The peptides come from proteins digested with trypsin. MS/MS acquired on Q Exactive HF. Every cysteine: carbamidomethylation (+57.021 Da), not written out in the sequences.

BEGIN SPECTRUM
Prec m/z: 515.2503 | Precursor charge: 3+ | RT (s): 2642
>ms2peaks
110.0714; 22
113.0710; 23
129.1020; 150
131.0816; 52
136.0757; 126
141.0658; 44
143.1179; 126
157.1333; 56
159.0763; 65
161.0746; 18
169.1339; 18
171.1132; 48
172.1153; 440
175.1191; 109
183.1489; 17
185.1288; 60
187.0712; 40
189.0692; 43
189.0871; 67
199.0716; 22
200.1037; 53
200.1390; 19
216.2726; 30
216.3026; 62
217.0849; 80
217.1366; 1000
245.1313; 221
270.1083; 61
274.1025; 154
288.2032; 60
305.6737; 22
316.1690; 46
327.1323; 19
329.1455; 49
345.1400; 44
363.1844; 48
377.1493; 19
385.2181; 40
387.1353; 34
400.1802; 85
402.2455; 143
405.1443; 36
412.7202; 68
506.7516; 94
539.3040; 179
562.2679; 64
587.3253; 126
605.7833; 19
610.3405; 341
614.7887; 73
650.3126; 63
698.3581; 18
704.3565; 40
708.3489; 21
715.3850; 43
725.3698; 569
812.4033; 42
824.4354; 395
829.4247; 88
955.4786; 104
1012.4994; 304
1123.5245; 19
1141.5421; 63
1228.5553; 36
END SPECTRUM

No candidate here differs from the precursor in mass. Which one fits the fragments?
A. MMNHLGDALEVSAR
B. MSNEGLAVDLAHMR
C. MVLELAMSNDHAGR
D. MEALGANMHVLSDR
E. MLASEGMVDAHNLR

E fits best. Compare the matched b and y ions: 1 for A, 1 for B, 1 for C, 1 for D and 18 for E.

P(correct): 99%
Peak labels: {"175.1191": "y1", "288.2032": "y2", "402.2455": "y3", "539.3040": "y4", "610.3405": "y5", "305.6737": "y5++", "725.3698": "y6", "363.1844": "y6++", "824.4354": "y7", "412.7202": "y7++", "955.4786": "y8", "1012.4994": "y9", "506.7516": "y9++", "1141.5421": "y10", "614.7887": "y11++", "650.3126": "y12++", "245.1313": "b2", "316.1690": "b3", "385.2181": "y3-NH3", "708.3489": "y6-NH3", "1123.5245": "y10-H2O", "562.2679": "y10-H2O++", "605.7833": "y11-H2O++", "217.1366": "a2", "131.0816": "internal AS-CO", "141.0658": "internal AS-H2O", "157.1333": "internal LA-CO", "159.0763": "internal AS", "161.0746": "internal GM-CO", "185.1288": "internal LA", "187.0712": "internal EG", "189.0692": "internal GM", "274.1025": "internal SEG", "345.1400": "internal ASEG", "405.1443": "internal SEGM", "110.0714": "imm H"}